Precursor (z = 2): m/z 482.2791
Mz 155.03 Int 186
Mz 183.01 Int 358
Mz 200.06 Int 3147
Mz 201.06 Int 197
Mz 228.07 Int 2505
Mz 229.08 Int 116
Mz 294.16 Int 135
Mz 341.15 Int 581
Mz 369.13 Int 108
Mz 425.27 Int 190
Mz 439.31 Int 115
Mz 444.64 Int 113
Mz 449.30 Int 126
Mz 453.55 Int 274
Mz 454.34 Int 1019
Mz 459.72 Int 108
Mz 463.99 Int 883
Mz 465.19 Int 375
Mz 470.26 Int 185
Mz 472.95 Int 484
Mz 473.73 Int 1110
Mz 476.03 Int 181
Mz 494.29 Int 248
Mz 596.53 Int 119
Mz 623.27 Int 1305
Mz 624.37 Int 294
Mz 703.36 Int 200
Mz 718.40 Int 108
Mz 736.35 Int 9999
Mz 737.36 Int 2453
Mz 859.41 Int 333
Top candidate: NILESLFK - almost certain, 99%
Mods: none | Formula: C45H74N10O13 | Monoisotopic mass: 962.5437 Da | Precursor error: -0.0 ppm | Intensity explained: 75% | Bond coverage: 4 of 7 | Precursor neutral mass: 962.544 Da | Cleavage: one end was not made by the enzyme | Order taken from the database: N1-I2, S5-L6, F7-K8
Labelled peaks: 200.06 -> a2, 228.07 -> b2, 294.16 -> y2, 341.15 -> b3, 494.29 -> y4, 623.27 -> y5, 624.37 -> y5 isotope, 718.40 -> y6-H2O, 736.35 -> y6, 737.36 -> y6 isotope

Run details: The sample: run type: standard; material: synthetic tryptic peptide pool. The peptide ions were fragmented by CID; the mass spectrometer was Orbitrap Fusion ETD. Fragment tolerance: 0.5 m/z. Sample: chemically synthesised peptides.